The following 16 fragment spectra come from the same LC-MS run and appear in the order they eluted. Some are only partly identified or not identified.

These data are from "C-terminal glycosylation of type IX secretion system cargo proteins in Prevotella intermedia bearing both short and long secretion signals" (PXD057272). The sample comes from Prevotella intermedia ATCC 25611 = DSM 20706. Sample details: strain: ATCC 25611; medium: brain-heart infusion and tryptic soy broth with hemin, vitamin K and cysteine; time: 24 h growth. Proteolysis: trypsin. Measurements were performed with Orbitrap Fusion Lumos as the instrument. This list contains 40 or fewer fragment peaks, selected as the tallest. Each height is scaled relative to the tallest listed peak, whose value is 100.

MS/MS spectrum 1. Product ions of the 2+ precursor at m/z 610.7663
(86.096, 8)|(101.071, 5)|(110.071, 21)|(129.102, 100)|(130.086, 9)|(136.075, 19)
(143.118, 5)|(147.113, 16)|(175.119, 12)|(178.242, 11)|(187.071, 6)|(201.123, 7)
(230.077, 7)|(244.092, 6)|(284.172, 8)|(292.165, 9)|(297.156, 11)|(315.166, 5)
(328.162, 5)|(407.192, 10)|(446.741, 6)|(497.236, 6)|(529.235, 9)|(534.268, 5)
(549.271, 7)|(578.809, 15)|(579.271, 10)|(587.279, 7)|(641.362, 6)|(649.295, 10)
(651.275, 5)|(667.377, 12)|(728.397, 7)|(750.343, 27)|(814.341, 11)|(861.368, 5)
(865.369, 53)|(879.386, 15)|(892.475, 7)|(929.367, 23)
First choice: YKDYE[+14.0157]EGM[+15.9949]R
Estimated confidence: 0.45
Also possible: YKDYEE[+14.0157]GM[+15.9949]R [0.45]
Peak labels for the first candidate: 175.119 [y1], 651.275 [y5], 814.341 [y6], 929.367 [y7], 529.235 [y8^2], 292.165 [b2], 407.192 [b3], 587.279 [y5-CH4SO], 750.343 [y6-CH4SO], 865.369 [y7-CH4SO], 497.236 [y8-CH4SO^2], 136.075 [immonium Y]

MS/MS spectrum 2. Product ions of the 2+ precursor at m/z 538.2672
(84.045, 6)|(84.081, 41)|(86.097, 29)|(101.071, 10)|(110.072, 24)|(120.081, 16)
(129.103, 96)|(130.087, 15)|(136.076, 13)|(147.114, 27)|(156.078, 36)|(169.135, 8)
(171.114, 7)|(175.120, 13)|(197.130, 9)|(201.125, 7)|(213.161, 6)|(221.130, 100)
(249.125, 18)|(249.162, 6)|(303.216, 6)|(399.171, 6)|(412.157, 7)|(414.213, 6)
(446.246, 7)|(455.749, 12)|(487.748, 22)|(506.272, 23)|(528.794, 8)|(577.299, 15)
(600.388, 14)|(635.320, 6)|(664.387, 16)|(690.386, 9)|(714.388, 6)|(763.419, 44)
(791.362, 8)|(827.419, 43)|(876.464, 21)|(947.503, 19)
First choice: TFM[+31.9898]TM[+15.9949]IRK
Estimated confidence: 0.90
Also possible: none found
Elemental formula: C45H78N12O14S2
Calculated monoisotopic mass: 1074.5202 Da
Bonds covered: 5 of 7
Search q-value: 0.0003
Peak labels: 147.114 [y1], 303.216 [y2], 664.387 [y5], 827.419 [y6], 414.213 [y6^2], 487.748 [y7^2], 249.125 [b2], 412.157 [b3], 129.103 [y1-H2O], 130.087 [y1-NH3], 600.388 [y5-CH4SO], 763.419 [y6-CH4SO], 455.749 [y7-CH4SO^2], 221.130 [a2], 506.272 [prec-CH4SO^2], 84.081 [immonium K-NH3], 86.097 [immonium L/I], 120.081 [immonium F]

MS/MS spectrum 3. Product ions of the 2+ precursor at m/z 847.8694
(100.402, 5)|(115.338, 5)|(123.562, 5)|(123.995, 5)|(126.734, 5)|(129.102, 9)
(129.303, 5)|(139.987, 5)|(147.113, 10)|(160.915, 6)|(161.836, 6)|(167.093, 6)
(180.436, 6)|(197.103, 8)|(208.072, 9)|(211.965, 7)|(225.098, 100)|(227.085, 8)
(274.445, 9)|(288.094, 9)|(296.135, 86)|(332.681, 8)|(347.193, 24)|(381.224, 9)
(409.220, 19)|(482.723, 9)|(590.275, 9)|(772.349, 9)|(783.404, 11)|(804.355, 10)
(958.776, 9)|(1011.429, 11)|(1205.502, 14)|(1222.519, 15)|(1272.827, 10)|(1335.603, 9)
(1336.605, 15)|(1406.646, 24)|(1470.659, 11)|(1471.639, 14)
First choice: SHAIQM[+15.9949]EYEQDGE[+14.0157]K
Estimated confidence: 0.85
Also possible: none found
Elemental formula: C70H107N19O28S
Calculated monoisotopic mass: 1693.7254 Da
Bonds covered: 8 of 13
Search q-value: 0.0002
Protein: Elongation factor 4 (lepA, A0A2D3L8F6)
Peak labels: 147.113 [y1], 347.193 [y3], 590.275 [y5], 1011.429 [y8], 804.355 [y13^2], 225.098 [b2], 296.135 [b3], 409.220 [b4], 129.102 [y1-H2O], 1222.519 [y10-CH4SO], 1335.603 [y11-CH4SO], 1406.646 [y12-CH4SO], 197.103 [a2], 381.224 [a4], 1336.605 [y11-CH4SO+i]

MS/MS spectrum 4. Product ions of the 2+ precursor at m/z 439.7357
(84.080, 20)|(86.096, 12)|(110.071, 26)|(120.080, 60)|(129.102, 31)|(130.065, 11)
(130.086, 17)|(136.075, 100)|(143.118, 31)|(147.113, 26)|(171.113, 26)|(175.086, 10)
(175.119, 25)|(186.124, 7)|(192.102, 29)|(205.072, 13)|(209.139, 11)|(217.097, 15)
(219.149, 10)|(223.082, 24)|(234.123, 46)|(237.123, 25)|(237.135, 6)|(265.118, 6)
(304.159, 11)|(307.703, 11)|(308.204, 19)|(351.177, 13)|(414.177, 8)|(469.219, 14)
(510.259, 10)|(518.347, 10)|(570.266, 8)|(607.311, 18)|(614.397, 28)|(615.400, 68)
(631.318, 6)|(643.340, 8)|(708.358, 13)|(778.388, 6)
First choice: AVTPSM[+31.9898]LK
Estimated confidence: 0.85
Also possible: none found
Elemental formula: C37H67N9O13S
Calculated monoisotopic mass: 877.4579 Da
Bonds covered: 4 of 7
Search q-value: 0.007
Peak labels: 147.113 [y1], 510.259 [y4], 607.311 [y5], 304.159 [y5^2], 708.358 [y6], 171.113 [b2], 129.102 [y1-H2O], 130.086 [y1-NH3], 143.118 [a2], 84.080 [immonium K-NH3], 86.096 [immonium L/I]

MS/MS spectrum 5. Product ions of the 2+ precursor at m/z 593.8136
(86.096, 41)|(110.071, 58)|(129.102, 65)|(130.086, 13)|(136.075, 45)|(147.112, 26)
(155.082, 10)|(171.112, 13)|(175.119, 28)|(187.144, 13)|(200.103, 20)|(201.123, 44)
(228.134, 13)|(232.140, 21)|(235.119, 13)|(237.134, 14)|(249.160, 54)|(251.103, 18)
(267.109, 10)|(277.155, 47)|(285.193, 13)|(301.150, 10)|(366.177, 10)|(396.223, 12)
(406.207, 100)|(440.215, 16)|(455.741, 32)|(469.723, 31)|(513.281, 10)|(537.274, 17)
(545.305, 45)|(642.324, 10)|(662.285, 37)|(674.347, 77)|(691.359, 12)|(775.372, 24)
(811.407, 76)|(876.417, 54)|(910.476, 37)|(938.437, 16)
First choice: LYVHEGE[+14.0157]AVR
Estimated confidence: 0.85
Also possible: none found
Elemental formula: C53H83N15O16
Calculated monoisotopic mass: 1185.6142 Da
Bonds covered: 6 of 9
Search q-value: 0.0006
Peak labels: 175.119 [y1], 545.305 [y5], 674.347 [y6], 811.407 [y7], 406.207 [y7^2], 910.476 [y8], 455.741 [y8^2], 537.274 [y9^2], 277.155 [b2], 513.281 [b4], 642.324 [b5], 249.160 [a2], 171.112 [internal AV], 237.134 [internal VH], 267.109 [internal HE], 366.177 [internal VHE], 86.096 [immonium L/I], 110.071 [immonium H], 136.075 [immonium Y]

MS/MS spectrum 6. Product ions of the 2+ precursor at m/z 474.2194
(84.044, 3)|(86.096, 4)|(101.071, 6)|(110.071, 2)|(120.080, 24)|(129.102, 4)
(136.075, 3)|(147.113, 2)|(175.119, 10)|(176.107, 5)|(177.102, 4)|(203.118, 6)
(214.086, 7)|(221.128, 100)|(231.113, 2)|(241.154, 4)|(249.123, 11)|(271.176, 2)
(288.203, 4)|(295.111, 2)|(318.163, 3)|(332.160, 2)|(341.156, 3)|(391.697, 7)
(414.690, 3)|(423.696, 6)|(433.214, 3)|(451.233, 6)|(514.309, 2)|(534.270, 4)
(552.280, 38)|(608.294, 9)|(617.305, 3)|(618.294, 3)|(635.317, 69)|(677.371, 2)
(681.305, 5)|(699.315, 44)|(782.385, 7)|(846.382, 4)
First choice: TFM[+15.9949]TM[+31.9898]IR
Estimated confidence: 0.90
Also possible: none found
Elemental formula: C39H66N10O13S2
Calculated monoisotopic mass: 946.4252 Da
Bonds covered: 6 of 6
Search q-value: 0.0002
Peak labels: 175.119 [y1], 288.203 [y2], 451.233 [y3], 552.280 [y4], 699.315 [y5], 846.382 [y6], 423.696 [y6^2], 249.123 [b2], 271.176 [y2-NH3], 534.270 [y4-H2O], 635.317 [y5-CH4SO], 681.305 [y5-H2O], 341.156 [y5-H2O^2], 782.385 [y6-CH4SO], 391.697 [y6-CH4SO^2], 414.690 [y6-H2O^2], 231.113 [b2-H2O], 332.160 [b3-CH4SO], 221.128 [a2], 295.111 [internal FM[+15.9949]], 86.096 [immonium L/I], 120.080 [immonium F]

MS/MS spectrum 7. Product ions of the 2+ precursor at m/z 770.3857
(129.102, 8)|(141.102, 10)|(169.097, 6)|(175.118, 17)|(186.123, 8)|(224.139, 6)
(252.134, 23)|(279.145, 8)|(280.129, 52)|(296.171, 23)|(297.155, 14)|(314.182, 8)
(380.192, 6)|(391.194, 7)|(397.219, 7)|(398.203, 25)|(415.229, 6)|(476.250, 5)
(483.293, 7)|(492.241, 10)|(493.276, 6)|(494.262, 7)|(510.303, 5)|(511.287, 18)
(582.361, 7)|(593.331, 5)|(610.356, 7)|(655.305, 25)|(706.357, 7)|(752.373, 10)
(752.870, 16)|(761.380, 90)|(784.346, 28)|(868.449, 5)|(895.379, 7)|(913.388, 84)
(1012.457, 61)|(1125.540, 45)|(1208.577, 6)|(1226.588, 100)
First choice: QK[+57.0215]TLVEEYTSER
Estimated confidence: 0.75
Also possible: none found
Peak labels: 175.118 [y1], 391.194 [y3], 492.241 [y4], 655.305 [y5], 784.346 [y6], 913.388 [y7], 1012.457 [y8], 1125.540 [y9], 1226.588 [y10], 706.357 [y11^2], 314.182 [b2], 415.229 [b3], 895.379 [y7-H2O], 1208.577 [y10-H2O], 296.171 [b2-H2O], 297.155 [b2-NH3], 397.219 [b3-H2O], 398.203 [b3-NH3], 510.303 [b4-H2O], 511.287 [b4-NH3], 610.356 [b5-NH3], 761.380 [prec-H2O^2]

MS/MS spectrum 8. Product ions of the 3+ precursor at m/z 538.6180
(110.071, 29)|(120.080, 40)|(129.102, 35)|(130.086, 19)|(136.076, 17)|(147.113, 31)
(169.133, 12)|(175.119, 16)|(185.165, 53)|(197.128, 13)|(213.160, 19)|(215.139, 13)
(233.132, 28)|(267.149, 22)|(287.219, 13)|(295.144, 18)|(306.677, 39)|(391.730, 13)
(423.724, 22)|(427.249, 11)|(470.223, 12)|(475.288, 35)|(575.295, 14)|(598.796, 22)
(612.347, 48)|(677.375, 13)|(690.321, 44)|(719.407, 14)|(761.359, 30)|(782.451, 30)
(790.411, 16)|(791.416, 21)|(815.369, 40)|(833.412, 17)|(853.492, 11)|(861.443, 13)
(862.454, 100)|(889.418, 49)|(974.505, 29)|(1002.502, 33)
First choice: RLW[+3.9949]DDAAGIHGLGTK
Estimated confidence: 0.85
Also possible: none found
Elemental formula: C70H112N22O22
Calculated monoisotopic mass: 1612.8322 Da
Bonds covered: 9 of 14
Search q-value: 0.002
Peak labels: 147.113 [y1], 475.288 [y5], 612.347 [y6], 306.677 [y6^2], 782.451 [y8], 391.730 [y8^2], 853.492 [y9], 427.249 [y9^2], 575.295 [b4], 690.321 [b5], 761.359 [b6], 889.418 [b8], 1002.502 [b9], 598.796 [b11^2], 129.102 [y1-H2O], 130.086 [y1-NH3], 815.369 [b7-NH3], 974.505 [a9], 110.071 [immonium H]

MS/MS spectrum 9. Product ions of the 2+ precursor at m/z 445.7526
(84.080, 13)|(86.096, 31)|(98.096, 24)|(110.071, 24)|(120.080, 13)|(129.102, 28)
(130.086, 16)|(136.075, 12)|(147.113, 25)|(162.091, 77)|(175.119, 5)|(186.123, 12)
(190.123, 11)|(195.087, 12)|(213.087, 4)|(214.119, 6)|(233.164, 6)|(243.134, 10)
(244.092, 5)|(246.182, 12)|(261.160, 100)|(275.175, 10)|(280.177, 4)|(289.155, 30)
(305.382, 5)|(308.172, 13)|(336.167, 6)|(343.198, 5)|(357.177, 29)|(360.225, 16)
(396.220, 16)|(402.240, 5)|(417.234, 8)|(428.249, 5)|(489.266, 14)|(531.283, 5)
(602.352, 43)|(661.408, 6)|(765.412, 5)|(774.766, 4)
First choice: [+26.0157]-VYLENVK
Estimated confidence: 0.85
Also possible: none found
Calculated monoisotopic mass: 889.4909 Da
Bonds covered: 6 of 6
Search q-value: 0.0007
Peak labels: 147.113 [y1], 246.182 [y2], 360.225 [y3], 489.266 [y4], 602.352 [y5], 765.412 [y6], 289.155 [b2], 402.240 [b3], 531.283 [b4], 129.102 [y1-H2O], 130.086 [y1-NH3], 343.198 [y3-NH3], 98.096 [a1], 261.160 [a2], 186.123 [internal NV-CO], 214.119 [internal NV], 243.134 [internal LE], 244.092 [internal EN], 357.177 [internal LEN], 84.080 [immonium K-NH3], 86.096 [immonium L/I], 136.075 [immonium Y]

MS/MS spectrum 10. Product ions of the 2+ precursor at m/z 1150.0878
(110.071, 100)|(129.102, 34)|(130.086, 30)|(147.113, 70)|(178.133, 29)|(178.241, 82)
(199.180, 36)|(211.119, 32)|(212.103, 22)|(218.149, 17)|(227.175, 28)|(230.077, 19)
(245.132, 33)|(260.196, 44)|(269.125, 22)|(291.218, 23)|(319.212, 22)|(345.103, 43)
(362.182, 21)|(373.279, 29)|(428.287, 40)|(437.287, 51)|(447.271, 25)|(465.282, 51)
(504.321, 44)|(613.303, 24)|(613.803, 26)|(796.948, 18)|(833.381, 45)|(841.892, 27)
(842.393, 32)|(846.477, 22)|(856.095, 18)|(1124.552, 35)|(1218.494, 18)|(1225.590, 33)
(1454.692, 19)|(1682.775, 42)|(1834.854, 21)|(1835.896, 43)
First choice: IITHP[+15.9949]NFNGNTLDNDIMLIK
Estimated confidence: 0.65
Also possible: none found
Peak labels: 147.113 [y1], 260.196 [y2], 373.279 [y3], 504.321 [y4], 846.477 [y7], 227.175 [b2], 465.282 [b4], 1124.552 [b10], 1225.590 [b11], 613.303 [b11^2], 1682.775 [b15], 841.892 [b15^2], 129.102 [y1-H2O], 130.086 [y1-NH3], 447.271 [b4-H2O], 833.381 [b15-NH3^2], 199.180 [a2], 437.287 [a4], 230.077 [internal DN], 245.132 [internal IM], 345.103 [internal DND], 110.071 [immonium H], 613.803 [b11^2+i], 842.393 [b15^2+i]

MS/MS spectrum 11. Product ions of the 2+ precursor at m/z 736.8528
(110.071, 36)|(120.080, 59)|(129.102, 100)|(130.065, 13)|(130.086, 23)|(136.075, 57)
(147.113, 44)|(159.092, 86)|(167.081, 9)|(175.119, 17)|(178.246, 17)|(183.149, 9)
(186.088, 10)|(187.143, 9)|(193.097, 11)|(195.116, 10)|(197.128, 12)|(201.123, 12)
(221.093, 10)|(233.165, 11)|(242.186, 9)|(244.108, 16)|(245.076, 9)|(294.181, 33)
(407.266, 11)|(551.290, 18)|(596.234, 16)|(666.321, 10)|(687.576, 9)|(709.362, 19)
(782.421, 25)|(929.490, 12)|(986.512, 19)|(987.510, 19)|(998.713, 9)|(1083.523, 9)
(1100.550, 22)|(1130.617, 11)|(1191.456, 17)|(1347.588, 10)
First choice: EGWNGFANW[+3.9949]LFK
Estimated confidence: 0.85
Also possible: none found
Elemental formula: C71H93N17O18
Calculated monoisotopic mass: 1471.6884 Da
Bonds covered: 7 of 11
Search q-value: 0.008
Peak labels: 147.113 [y1], 294.181 [y2], 407.266 [y3], 782.421 [y6], 929.490 [y7], 986.512 [y8], 1100.550 [y9], 129.102 [y1-H2O], 130.086 [y1-NH3], 1083.523 [y9-NH3], 120.080 [immonium F], 159.092 [immonium W], 987.510 [y8+i]

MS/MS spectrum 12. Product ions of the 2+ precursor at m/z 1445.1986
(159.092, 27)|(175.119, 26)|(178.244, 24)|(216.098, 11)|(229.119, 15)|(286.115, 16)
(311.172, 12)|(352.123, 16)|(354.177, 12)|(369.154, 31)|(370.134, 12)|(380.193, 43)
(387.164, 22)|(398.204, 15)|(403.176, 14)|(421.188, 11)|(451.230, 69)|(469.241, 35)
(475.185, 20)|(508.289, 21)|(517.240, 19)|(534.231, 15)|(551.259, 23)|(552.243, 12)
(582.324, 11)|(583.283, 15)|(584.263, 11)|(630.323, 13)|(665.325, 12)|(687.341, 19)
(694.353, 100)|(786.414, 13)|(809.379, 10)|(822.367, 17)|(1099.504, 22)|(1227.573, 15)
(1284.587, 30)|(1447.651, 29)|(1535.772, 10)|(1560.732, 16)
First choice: NGNTITVPAGQYILYGQFE[+14.0157]DGEYGIR
Estimated confidence: 0.40
Also possible: none found
Peak labels: 175.119 [y1], 508.289 [y4], 694.353 [y6], 809.379 [y7], 1099.504 [y9], 1227.573 [y10], 1284.587 [y11], 1447.651 [y12], 1560.732 [y13], 286.115 [b3], 387.164 [b4], 369.154 [b4-H2O], 370.134 [b4-NH3], 583.283 [b6-H2O], 584.263 [b6-NH3], 216.098 [internal NT], 354.177 [internal PAGQ], 517.240 [internal PAGQY], 630.323 [internal PAGQYI]

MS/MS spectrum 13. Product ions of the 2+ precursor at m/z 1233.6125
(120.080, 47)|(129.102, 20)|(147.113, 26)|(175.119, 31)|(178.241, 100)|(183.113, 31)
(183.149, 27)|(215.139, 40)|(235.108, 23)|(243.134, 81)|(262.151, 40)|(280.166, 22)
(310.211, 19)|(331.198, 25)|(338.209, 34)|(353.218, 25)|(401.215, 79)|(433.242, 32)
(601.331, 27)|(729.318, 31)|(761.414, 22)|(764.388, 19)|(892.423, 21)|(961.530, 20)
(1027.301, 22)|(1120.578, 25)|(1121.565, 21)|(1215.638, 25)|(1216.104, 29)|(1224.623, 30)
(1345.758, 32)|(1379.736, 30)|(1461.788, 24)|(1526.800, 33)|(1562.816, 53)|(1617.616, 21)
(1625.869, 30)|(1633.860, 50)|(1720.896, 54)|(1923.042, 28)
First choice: QGFEGNLSATDILN[+0.9840]QIYSLPER
Estimated confidence: 0.50
Also possible: QGFEGNLSATDILNQ[+0.9840]IYSLPER [0.30]
Peak labels for the first candidate: 175.119 [y1], 401.215 [y3], 601.331 [y5], 764.388 [y6], 1120.578 [y9], 1562.816 [y13], 1633.860 [y14], 1720.896 [y15], 1215.638 [y10-H2O], 729.318 [b7-NH3], 1224.623 [prec-H2O^2], 120.080 [immonium F]

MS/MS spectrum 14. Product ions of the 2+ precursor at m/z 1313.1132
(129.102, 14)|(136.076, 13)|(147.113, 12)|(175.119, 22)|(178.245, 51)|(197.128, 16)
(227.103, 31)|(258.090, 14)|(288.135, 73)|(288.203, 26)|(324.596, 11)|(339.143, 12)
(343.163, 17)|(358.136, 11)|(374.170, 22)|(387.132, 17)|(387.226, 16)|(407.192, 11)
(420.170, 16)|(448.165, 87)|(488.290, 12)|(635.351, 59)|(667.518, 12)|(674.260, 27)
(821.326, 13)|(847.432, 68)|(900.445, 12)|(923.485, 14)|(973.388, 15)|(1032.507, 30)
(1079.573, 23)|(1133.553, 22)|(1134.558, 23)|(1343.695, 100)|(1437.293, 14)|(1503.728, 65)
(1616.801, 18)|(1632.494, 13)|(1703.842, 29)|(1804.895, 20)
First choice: [+26.0157]-FNC[+57.0215]PEFTSLC[+57.0215]PITGQPDFAEIR
Estimated confidence: 0.85
Also possible: none found
Calculated monoisotopic mass: 2624.2039 Da
Bonds covered: 14 of 21
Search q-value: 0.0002
Protein: NADPH-dependent 7-cyano-7-deazaguanine reductase (queF, A0A0H5B2C2)
Peak labels: 175.119 [y1], 288.203 [y2], 635.351 [y5], 847.432 [y7], 1032.507 [y9], 1133.553 [y10], 1343.695 [y12], 1503.728 [y13], 1616.801 [y14], 1703.842 [y15], 1804.895 [y16], 288.135 [b2], 448.165 [b3], 674.260 [b5], 821.326 [b6], 420.170 [a3], 227.103 [internal PE], 258.090 [internal C[+57.0215]P], 374.170 [internal PEF], 387.132 [internal C[+57.0215]PE], 1134.558 [y10+i]

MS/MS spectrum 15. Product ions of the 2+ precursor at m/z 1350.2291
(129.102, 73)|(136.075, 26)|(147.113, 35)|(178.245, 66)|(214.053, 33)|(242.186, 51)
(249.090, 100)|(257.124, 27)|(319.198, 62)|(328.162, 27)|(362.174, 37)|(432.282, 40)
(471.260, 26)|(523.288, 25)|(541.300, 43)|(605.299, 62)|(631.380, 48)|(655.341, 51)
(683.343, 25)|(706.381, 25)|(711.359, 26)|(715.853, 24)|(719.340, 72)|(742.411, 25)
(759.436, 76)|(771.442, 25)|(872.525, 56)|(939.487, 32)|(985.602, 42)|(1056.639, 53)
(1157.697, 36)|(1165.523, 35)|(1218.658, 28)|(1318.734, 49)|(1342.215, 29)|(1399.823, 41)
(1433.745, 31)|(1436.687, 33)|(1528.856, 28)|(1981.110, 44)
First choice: IM[+15.9949]LKDN[+0.9840]PELVEEITALIQQAITAK with an M+1 precursor
Estimated confidence: 0.75
Also possible: IM[+15.9949]LKDNPELVEEITALIQQAITAK with an M+2 precursor [0.10]
Protein: Protein RecA (recA, A0A1P8JJU7)
Peak labels for the first candidate: 147.113 [y1], 319.198 [y3], 432.282 [y4], 631.380 [y6], 759.436 [y7], 872.525 [y8], 985.602 [y9], 1056.639 [y10], 1157.697 [y11], 1399.823 [y13], 1528.856 [y14], 129.102 [y1-H2O], 742.411 [y7-NH3], 328.162 [internal QQA]

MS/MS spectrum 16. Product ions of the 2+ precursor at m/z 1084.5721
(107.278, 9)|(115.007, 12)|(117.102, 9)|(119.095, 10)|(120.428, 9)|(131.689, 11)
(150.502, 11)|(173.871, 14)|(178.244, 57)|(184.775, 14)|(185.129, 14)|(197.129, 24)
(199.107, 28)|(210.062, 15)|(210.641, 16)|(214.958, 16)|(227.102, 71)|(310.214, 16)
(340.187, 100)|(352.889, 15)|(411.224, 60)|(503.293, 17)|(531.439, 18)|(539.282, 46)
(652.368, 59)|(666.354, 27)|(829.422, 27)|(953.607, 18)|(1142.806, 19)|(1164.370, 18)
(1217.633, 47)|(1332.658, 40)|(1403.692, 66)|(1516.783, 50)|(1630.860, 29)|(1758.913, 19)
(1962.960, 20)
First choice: [+26.0157]-EALAQLLADFQIYYTNLR
Estimated confidence: 0.90
Also possible: none found
Calculated monoisotopic mass: 2167.1314 Da
Bonds covered: 11 of 17
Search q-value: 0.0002
Peak labels: 503.293 [y4], 666.354 [y5], 829.422 [y6], 1217.633 [y9], 1332.658 [y10], 1403.692 [y11], 1516.783 [y12], 227.102 [b2], 340.187 [b3], 411.224 [b4], 539.282 [b5], 652.368 [b6], 199.107 [a2], 185.129 [internal AL]